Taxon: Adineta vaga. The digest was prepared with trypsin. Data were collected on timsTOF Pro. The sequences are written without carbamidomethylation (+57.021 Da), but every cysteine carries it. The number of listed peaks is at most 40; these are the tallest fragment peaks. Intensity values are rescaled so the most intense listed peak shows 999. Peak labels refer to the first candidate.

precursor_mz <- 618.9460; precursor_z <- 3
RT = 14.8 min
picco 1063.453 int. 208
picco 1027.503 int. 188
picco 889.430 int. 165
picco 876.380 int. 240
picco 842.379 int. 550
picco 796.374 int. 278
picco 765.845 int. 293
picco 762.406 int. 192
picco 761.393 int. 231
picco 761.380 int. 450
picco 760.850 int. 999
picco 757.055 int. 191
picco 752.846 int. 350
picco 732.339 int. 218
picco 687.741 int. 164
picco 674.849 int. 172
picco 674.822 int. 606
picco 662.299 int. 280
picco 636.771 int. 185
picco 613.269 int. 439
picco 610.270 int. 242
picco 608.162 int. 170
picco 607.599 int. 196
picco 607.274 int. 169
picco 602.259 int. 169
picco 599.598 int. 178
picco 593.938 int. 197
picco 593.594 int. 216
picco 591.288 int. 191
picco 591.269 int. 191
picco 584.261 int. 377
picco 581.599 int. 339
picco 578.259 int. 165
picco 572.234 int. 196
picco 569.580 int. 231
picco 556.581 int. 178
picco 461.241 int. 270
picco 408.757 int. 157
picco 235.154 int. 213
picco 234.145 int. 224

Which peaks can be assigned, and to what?
234.145: y2 +SK, 591.288: y5 +MPE, 761.393: y7 +GL, 889.430: y8 +Q, 674.822: y12++, 732.339: y13++ +D, 760.850: y14++ +G, 842.379: y15++ +Y, 613.269: precursor-NH3+++

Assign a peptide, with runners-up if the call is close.
NGYGDGQHHQGLMPESK, confident, 99%

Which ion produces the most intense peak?
The ion at m/z 760.850 is y14++, corresponding to the last 14 residues (GDGQHHQGLMPESK), charge 2+.

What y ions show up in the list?
y2, y5, y7, y8, y12, y13, y14 and y15.

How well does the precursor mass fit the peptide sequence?
Calculation gives m/z 618.9444, hence an error of +2.5 ppm.